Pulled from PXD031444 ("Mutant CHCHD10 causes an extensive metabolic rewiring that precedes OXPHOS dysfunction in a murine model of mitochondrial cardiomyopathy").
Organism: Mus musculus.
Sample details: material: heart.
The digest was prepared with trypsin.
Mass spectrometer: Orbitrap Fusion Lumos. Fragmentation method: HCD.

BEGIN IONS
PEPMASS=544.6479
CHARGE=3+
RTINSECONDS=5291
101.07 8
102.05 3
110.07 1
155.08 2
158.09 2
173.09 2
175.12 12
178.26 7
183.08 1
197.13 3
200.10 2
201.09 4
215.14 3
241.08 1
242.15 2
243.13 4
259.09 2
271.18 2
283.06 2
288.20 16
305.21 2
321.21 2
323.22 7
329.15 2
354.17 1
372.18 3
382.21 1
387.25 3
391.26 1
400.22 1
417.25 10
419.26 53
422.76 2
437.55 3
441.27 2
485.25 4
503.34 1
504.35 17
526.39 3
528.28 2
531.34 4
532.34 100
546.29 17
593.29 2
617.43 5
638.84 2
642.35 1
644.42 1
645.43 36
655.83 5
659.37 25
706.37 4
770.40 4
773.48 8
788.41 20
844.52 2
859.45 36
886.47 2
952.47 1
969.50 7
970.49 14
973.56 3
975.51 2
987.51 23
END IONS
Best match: (tmtpro)-NLLQAEIEELR (uncertain) / (tmtpro)-NLLQAELEELR (uncertain)
Ion assignments (best match): 101.07 is immonium Q | 102.05 is immonium E | 158.09 is y1-NH3 | 173.09 is int(AE-CO) | 175.12 is y1 | 183.08 is int(AE-H2O) | 200.10 is int(QA) | 201.09 is int(AE) | 215.14 is int(EI-CO) | 241.08 is int(EE-H2O) | 242.15 is int(LQ) | 243.13 is int(EI) | 259.09 is int(EE) | 271.18 is y2-NH3 | 288.20 is y2 | 305.21 is whole tag | 329.15 is int(QAE) | 354.17 is int(EIE-H2O) | 372.18 is int(EIE) | 391.26 is a1 | 400.22 is y3-NH3 | 417.25 is y3 | 419.26 is b1 | 485.25 is y8-H2O^2 | 504.35 is a2 | 528.28 is y4-H2O | 532.34 is b2 | 546.29 is y4 | 617.43 is a3 | 642.35 is y5-NH3 | 645.43 is b3 | 659.37 is y5 | 770.40 is y6-H2O | 773.48 is b4 | 788.41 is y6 | 844.52 is b5 | 859.45 is y7 | 969.50 is y8-H2O | 970.49 is y8-NH3 | 973.56 is b6 | 987.51 is y8